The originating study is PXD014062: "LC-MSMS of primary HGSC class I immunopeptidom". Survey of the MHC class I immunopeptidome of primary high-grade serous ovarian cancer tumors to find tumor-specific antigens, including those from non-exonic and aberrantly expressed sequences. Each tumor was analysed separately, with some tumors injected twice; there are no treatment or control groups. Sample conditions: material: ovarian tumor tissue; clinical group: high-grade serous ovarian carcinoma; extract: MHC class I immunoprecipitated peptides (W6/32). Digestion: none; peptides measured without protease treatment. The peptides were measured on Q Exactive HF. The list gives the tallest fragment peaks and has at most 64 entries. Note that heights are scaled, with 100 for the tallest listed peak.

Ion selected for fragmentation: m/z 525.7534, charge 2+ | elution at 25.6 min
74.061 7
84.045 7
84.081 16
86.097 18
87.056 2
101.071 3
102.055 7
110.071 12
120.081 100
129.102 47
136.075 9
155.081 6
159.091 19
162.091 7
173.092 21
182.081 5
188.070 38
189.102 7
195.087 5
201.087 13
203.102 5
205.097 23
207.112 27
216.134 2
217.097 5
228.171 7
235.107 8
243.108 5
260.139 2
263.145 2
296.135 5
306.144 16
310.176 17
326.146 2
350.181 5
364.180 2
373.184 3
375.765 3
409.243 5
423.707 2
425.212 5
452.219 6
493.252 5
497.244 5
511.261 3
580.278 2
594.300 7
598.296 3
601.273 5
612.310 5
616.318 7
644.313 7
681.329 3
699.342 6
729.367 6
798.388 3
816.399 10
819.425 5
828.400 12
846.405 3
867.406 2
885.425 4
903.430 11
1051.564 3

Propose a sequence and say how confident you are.
  FSSKGHTTW (0.99)

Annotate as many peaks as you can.
y1	205.10
y2	306.14
y5	601.27
y6	729.37
y7	816.40
y8	903.43
y8^2+	452.22
b2	235.11
b6	644.31
b7^2+	373.18
b8	846.41
b8^2+	423.71
y7-H2O	798.39
y8-H2O	885.43
b2-H2O	217.10
b7-H2O^2+	364.18
b8-H2O	828.40
a2	207.11
a6	616.32
internal-GH	195.09
internal-TT	203.10
internal-SK	216.13
internal-GHT	296.14
immonium T	74.06
immonium K-NH3	84.08
immonium H	110.07
immonium F	120.08
immonium W	159.09